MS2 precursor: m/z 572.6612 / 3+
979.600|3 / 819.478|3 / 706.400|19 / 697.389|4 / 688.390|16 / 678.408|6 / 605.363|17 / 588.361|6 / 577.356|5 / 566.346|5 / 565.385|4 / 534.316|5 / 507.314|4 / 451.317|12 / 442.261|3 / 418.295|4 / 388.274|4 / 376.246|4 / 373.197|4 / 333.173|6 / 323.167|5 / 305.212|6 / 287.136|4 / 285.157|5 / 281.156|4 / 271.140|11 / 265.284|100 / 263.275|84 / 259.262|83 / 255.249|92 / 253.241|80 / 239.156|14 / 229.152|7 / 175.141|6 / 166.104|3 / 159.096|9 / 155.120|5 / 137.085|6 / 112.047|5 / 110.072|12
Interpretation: [TMTpro]-QTATILSMDK[TMTpro]
Probability correct: 0.90
Close rivals: none in contention
Modifications: a TMTpro tag on the N-terminus and a TMTpro tag on K10 | Elemental formula: C62[13C]14H132N14[15N]4O23S | Mass error: -9.7 ppm | Explained intensity: 14% | Cleavages seen: 7 of 9 | Stretches of unproven order: Q1-T2, L6-S7
Fragment assignments:
979.600|3 (unknown) / 819.478|3 (b5) / 706.400|19 (b4) / 697.389|4 (y3) / 688.390|16 (b4-H2O) / 678.408|6 (a4) / 605.363|17 (b3) / 588.361|6 (unknown) / 577.356|5 (a3) / 566.346|5 (y2) / 565.385|4 (unknown) / 534.316|5 (b2) / 507.314|4 (unknown) / 451.317|12 (y1) / 442.261|3 (unknown) / 418.295|4 (unknown) / 388.274|4 (unknown) / 376.246|4 (unknown) / 373.197|4 (unknown) / 333.173|6 (unknown) / 323.167|5 (unknown) / 305.212|6 (tag ion) / 287.136|4 (unknown) / 285.157|5 (unknown) / 281.156|4 (unknown) / 271.140|11 (unknown) / 265.284|100 (unknown) / 263.275|84 (unknown) / 259.262|83 (unknown) / 255.249|92 (unknown) / 253.241|80 (unknown) / 239.156|14 (unknown) / 229.152|7 (unknown) / 175.141|6 (unknown) / 166.104|3 (unknown) / 159.096|9 (unknown) / 155.120|5 (unknown) / 137.085|6 (unknown) / 112.047|5 (unknown) / 110.072|12 (unknown)

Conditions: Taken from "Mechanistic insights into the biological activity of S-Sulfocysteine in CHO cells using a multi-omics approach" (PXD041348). The sample was prepared from Cricetulus griseus. Sample details: run type: fraction series; strain: CHO-K1 GS; material: cells; extract: tryptic peptides, high pH reversed-phase fraction; fraction: fraction 3. Protein digestion was performed with trypsin. For these measurements the instrument was timsTOF Pro.